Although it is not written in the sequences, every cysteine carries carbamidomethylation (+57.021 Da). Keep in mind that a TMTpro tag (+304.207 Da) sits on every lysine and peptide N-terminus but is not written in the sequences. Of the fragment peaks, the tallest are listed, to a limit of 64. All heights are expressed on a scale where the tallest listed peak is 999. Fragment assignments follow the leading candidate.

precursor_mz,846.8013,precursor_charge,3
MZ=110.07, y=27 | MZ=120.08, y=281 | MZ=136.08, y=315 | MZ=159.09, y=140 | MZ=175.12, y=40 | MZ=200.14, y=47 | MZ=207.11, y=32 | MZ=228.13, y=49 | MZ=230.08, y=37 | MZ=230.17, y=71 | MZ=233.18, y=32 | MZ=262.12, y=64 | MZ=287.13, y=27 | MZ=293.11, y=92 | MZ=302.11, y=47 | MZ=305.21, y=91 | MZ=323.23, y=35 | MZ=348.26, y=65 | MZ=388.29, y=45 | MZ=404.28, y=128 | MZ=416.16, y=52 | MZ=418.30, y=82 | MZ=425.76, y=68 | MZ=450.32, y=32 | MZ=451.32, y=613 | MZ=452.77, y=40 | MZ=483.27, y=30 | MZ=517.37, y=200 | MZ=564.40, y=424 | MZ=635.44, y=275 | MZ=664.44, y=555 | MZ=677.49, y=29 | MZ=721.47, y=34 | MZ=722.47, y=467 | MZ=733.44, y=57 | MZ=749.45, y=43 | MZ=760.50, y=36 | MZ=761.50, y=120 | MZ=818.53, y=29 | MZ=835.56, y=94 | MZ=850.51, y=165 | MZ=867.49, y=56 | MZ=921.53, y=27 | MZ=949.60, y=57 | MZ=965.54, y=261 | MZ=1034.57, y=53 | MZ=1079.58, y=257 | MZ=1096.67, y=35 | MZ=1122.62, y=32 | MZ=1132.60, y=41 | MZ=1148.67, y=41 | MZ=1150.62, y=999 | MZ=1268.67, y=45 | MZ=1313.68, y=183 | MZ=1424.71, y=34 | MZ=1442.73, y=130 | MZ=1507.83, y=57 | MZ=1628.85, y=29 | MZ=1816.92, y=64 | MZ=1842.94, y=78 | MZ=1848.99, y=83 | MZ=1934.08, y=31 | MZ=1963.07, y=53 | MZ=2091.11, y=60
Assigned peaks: y1 +K 451.32; y2 +L 564.40; y3 +A 635.44; y4 +S 722.47; y5 +L 835.56; y6 +N 949.60; y7 +F 1096.67; b1 +V 404.28; b2 +L 517.37; b3 +F 664.44; b4 +W 850.51; b5 +D 965.54; b6 +N 1079.58; b7 +A 1150.62; b8 +Y 1313.68; b9 +E 1442.73; b12 +FNL 1816.92; y5-NH3 818.53; b7-H2O 1132.60; b9-H2O 1424.71; a7 1122.62; internal-NL-CO 200.14; internal-NL 228.13; internal-DN 230.08; internal-FN 262.12; internal-YE 293.11; internal-WD 302.11; internal-WDN 416.16; F immonium 120.08; Y immonium 136.08; W immonium 159.09; intact tag 305.21
Candidate sequences: {"VLFWDNAYEFNLSALK": "high"}
Mods: only the fixed ones
Theoretical neutral mass: 2537.3815 Da
Precursor error: +0.2 ppm
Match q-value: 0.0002
Source protein: Protein arginine methyltransferase 2 (Prmt2, Q6AYB9)
Location: 292-307
Organism: Rattus norvegicus
Stretches of unproven order: none

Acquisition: Sample species: Rattus norvegicus. The protease here was trypsin. Analysis was carried out on Q Exactive HF.